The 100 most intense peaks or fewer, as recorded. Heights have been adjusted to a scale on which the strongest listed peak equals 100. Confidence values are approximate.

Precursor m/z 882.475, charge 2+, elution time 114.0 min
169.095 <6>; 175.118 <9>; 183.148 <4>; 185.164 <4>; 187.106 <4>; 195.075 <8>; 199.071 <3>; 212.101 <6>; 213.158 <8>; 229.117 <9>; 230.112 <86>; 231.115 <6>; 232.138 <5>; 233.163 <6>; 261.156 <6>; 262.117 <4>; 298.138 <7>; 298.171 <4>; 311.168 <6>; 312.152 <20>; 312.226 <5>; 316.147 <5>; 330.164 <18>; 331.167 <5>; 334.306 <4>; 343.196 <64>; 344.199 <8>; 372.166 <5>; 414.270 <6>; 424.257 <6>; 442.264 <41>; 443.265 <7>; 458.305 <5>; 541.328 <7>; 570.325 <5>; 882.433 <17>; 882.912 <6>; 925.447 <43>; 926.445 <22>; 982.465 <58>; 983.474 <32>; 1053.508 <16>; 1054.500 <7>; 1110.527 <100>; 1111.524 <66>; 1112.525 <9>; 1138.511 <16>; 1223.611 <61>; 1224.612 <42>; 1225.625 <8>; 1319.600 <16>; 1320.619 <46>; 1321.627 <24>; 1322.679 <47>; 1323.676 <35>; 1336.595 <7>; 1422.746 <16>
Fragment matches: y1 +R 175.118, y9 925.447, y10 +G 982.465, y11 +A 1053.508, y12 +G 1110.527, y13 +L 1223.611, y14 +V 1322.679, b2 +TQ 230.112, b3 +L 343.196, b4 +V 442.264, b5 +V 541.328, b2-18 212.101, b4-18 424.257, a4 414.270, internal-LV-28 185.164, internal-LV 213.158, internal-LVV 312.226, b2 M+1 231.115, b3 M+1 344.199, b4 M+1 443.265, y9 M+1 926.445, y10 M+1 983.474, y12 M+1 1111.524, y12 M+2 1112.525, y13 M+1 1224.612, y13 M+2 1225.625, y14 M+1 1323.676
Call: TQLVVLGAGPGGYSAAFR
Est. probability: 99%
Chemical formula: C80H126N22O23 | Theoretical neutral mass: 1762.9366 Da | Intensity explained: 73% | Bond coverage: 9 of 17 | Neutral mass: 1762.935 Da | Order not shown by the fragments: T1-Q2, P10-F17

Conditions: Peptides were produced with trypsin as the protease. Note that the instrument was Q Exactive.